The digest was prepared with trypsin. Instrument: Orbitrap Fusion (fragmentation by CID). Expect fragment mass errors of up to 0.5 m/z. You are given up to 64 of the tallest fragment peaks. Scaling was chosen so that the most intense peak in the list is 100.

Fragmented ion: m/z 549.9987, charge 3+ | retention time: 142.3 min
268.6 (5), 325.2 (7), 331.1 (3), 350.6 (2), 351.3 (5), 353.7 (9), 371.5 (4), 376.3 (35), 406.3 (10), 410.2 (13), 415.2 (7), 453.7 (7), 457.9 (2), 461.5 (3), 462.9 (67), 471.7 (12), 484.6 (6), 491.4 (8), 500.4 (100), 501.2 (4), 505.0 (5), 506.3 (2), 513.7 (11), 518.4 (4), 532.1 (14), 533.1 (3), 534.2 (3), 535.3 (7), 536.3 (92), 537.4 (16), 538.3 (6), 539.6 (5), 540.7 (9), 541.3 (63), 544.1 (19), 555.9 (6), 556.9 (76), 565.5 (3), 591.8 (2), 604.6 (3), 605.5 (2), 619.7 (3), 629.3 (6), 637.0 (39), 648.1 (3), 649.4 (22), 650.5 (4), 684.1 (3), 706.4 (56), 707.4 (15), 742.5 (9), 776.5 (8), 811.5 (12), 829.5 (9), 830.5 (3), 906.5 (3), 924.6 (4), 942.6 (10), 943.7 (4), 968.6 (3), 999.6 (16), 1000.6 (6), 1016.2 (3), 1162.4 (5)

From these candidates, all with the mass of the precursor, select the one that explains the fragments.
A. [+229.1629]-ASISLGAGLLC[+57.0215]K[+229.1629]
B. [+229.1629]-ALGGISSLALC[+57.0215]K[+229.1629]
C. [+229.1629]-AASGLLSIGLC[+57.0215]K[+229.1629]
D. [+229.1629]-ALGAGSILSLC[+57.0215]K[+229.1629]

C fits best. In terms of matched b and y ions, the counts are 9 for A, 7 for B, 15 for C and 7 for D.

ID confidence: 0.99
Fragment ions: y2++ = 268.6, y3++ = 325.2, y4++ = 353.7, y1 = 376.3, b7-H2O++ = 406.3, y5++ = 410.2, b8-H2O++ = 462.9, b8++ = 471.7, b9++ = 500.4, y2 = 536.3, y2 isotope = 537.4, p-H2O+++ = 544.1, b10++ = 556.9, b5 = 629.3, b11++ = 637.0, y3 = 649.4, y3 isotope = 650.5, y4 = 706.4, y4 isotope = 707.4, b6 = 742.5, b7-H2O = 811.5, b7 = 829.5, b7 isotope = 830.5, y6 = 906.5, b8-H2O = 924.6, b8 = 942.6, b8 isotope = 943.7, b9 = 999.6, b9 isotope = 1000.6